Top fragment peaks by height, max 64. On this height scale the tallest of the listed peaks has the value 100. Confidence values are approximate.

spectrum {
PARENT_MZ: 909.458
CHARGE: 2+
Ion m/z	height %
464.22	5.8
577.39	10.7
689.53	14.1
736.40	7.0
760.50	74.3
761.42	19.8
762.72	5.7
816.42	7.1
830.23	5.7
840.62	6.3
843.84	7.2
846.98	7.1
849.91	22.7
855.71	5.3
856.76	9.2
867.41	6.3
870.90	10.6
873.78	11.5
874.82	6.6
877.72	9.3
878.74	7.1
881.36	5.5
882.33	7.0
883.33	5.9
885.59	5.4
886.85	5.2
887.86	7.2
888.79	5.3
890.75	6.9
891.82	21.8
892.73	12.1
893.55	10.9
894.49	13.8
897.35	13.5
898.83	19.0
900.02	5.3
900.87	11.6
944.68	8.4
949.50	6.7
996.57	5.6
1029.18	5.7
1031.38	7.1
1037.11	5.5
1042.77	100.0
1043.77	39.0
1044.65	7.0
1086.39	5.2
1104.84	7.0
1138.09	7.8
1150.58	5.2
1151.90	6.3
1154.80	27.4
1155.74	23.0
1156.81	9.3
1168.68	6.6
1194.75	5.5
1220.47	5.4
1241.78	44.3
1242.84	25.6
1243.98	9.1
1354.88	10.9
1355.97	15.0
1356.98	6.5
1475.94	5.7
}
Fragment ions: y9+ = 944.68; y11+ +PL = 1154.80; y12+ +S = 1241.78; y13+ +I = 1354.88; b6+ = 577.39; b15+ = 1475.94; prec-H2O++ = 900.87; y11+ 13C = 1155.74; y12+ 13C = 1242.84
Interpretation: SGGYVISPLTGEGEQPAR (good)
Modified residues: none | Calculated mass: 1816.8955 Da | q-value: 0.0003 | Neutral mass: 1816.901 Da

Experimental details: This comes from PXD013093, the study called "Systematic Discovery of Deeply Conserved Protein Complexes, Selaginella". The specimen is from Selaginella moellendorffii. Protease: trypsin. Acquisition instrument: Orbitrap Fusion Lumos. MS2 resolution: low (0.5 m/z tolerance).